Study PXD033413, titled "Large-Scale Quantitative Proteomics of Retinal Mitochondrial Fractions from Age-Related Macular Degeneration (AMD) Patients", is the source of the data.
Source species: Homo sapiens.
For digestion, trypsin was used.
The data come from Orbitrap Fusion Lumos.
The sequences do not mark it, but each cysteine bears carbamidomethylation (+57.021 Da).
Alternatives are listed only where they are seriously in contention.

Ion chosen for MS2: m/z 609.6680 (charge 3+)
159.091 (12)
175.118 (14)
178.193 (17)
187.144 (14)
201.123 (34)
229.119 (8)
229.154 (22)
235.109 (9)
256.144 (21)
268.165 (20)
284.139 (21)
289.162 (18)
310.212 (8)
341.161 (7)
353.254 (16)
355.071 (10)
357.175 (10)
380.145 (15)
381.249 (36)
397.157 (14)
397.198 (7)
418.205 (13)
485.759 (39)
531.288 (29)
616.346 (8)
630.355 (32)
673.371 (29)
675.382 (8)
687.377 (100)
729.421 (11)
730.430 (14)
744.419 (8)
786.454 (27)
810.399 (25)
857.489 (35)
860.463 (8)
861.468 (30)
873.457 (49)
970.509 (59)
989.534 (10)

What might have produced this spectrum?
KICTIGIAPWGVIENR [0.99]

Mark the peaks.
imm. W 159.091, y1 175.118, internal PW-CO 256.144, internal PW 284.139, y2 289.162, internal PWG 341.161, internal IEN 357.175, y3 418.205, y8++ 485.759, y4 531.288, b5 616.346, y5 630.355, b6 673.371, y6 687.377, b7 786.454, b8 857.489, y7 873.457, y8 970.509